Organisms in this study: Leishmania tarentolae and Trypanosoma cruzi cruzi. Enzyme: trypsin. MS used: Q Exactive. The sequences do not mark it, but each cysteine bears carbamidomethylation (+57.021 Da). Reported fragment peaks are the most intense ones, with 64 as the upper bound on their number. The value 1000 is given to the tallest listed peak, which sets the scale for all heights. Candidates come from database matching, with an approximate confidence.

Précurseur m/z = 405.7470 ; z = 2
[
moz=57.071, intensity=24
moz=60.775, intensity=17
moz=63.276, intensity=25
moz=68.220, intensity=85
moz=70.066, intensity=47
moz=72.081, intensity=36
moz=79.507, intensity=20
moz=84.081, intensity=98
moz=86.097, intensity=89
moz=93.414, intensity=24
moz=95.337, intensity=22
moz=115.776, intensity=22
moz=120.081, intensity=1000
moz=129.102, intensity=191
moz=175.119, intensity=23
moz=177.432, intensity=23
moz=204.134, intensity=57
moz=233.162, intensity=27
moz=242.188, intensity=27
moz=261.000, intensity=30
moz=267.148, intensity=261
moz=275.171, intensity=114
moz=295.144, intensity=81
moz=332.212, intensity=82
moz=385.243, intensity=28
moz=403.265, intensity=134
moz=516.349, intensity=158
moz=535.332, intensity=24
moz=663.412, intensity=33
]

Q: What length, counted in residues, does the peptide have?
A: 7 residues long.

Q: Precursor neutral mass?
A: It comes to 809.479 Da, via (m/z − 1.00728) × 2.

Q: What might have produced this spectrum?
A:
1) FFIKAGK (0.99)

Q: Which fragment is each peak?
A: 84.081 immonium K-NH3, 86.097 immonium L/I, 120.081 immonium F, 129.102 y1-H2O, 204.134 y2, 242.188 internal-IK, 267.148 a2, 275.171 y3, 295.144 b2, 332.212 y6^2, 403.265 y4, 516.349 y5, 663.412 y6

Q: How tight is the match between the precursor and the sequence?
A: From the calculated m/z, 405.7473, an error of -0.6 ppm follows.

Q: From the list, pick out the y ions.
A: y2, y3, y4, y5 and y6.